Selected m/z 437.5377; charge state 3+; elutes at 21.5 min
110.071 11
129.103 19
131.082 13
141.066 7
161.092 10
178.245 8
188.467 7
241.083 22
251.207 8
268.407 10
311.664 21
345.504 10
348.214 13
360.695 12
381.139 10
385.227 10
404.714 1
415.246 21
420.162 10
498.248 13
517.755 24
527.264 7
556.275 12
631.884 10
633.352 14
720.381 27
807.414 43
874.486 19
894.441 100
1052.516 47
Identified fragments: 633.352 (y5); 720.381 (y6); 360.695 (y6²⁺); 807.414 (y7); 894.441 (y8); 498.248 (y9²⁺); 1052.516 (y10); 517.755 (y10-H2O²⁺); 241.083 (b2-H2O)
Proposed peptides: {"EEGTSSSGSKRW": 0.99}
Cleavages seen: 6 of 11; Neutral mass: 1309.591 Da

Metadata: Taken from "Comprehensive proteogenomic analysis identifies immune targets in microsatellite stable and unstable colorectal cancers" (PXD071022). The analysed material came from Homo sapiens. Sample conditions: material: primary tumor tissue (large intestine); clinical group: colorectal adenocarcinoma; extract: HLA class I peptides (W6/32 immunoprecipitation). Digestion protocol: none (no protease). Data acquired on Orbitrap Ascend.